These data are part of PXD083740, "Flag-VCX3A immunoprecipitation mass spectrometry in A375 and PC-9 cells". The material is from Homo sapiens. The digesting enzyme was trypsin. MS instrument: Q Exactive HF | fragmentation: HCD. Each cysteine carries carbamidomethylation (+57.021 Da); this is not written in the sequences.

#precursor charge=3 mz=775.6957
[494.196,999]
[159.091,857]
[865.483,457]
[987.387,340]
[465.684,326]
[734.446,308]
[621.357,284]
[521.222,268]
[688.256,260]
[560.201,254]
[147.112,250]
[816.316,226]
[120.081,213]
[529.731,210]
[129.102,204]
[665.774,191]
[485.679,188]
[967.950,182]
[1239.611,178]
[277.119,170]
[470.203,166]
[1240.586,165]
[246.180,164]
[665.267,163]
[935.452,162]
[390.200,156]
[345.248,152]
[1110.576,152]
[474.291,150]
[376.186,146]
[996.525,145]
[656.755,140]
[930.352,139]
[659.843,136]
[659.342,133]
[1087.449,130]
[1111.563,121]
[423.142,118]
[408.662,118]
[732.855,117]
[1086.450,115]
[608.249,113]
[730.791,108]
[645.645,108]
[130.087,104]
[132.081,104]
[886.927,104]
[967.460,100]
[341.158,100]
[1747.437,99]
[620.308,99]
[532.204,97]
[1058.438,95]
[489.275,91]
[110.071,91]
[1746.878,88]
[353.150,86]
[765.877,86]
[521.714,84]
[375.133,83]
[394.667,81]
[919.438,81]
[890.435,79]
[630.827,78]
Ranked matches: {"MN[Ammonia-loss]GHHQQNGVENMMLFEVVK": 0.35}
Observed mass: 2324.065 Da
What each peak is: 110.07: H immonium; 120.08: F immonium; 129.10: y1-H2O; 130.09: y1-NH3; 147.11: y1; 246.18: y2; 277.12: FE internal; 345.25: y3; 375.13: ENM internal; 376.19: FEV internal; 390.20: LFE internal; 408.66: b7²⁺; 423.14: b4; 465.68: b8²⁺; 474.29: y4; 485.68: b9-NH3²⁺; 494.20: b9²⁺; 532.20: a5; 560.20: b5; 608.25: b11²⁺; 620.31: y10²⁺; 621.36: y5; 656.76: b12-NH3²⁺; 665.27: b12²⁺; 665.77: b12²⁺ iso1; 688.26: b6; 730.79: b13²⁺; 734.45: y6; 816.32: b7; 865.48: y7; 930.35: b8; 987.39: b9; 996.53: y8; 1086.45: b10; 1087.45: b10 iso1; 1110.58: y9; 1239.61: y10